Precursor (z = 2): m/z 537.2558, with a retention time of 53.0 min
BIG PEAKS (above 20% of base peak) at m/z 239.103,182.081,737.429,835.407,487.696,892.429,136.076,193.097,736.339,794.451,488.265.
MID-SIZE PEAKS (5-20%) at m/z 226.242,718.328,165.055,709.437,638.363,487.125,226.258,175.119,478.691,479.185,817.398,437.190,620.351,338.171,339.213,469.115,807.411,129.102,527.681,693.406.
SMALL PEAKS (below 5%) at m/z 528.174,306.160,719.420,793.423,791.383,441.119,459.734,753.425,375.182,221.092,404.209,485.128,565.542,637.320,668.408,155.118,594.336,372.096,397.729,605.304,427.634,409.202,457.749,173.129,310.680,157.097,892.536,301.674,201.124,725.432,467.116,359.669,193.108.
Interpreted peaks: 129.10 internal VG-CO | 136.08 Imm-Y | 157.10 internal VG | 173.13 internal TV-CO | 182.08 y1 | 201.12 internal TV | 221.09 y2-H2O | 239.10 y2 | 338.17 y3 | 339.21 b3-H3PO4 | 359.67 b6-H2O^2 | 397.73 b8-H3PO4^2 | 437.19 b3 | 488.27 precursor-H3PO4^2 | 637.32 y6 | 638.36 b6-H3PO4 | 718.33 b6-H2O | 736.34 b6 | 737.43 b7-H3PO4 | 793.42 y7 | 794.45 b8-H3PO4 | 807.41 a7 | 817.40 b7-H2O | 835.41 b7 | 892.43 b8
Leading candidate: S[Phospho]IRPTTVGY [99%]
Molecular formula: C44H73N12O17P | Explained intensity: 65% | Bonds covered: 5 of 8 | Neutral mass: 1072.497 Da

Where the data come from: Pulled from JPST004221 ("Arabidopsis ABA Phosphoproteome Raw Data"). The sample was taken from Arabidopsis thaliana. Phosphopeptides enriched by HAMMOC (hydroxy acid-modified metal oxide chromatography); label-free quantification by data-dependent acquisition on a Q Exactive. The sample: strain: Col-0; genotype: wild type; material: root; treatment: abscisic acid (ABA); dose: 50 µM; time: 0 min; extract: phosphopeptide enrichment (HAMMOC). Protease used: trypsin. Spectra were recorded on Q Exactive using HCD fragmentation.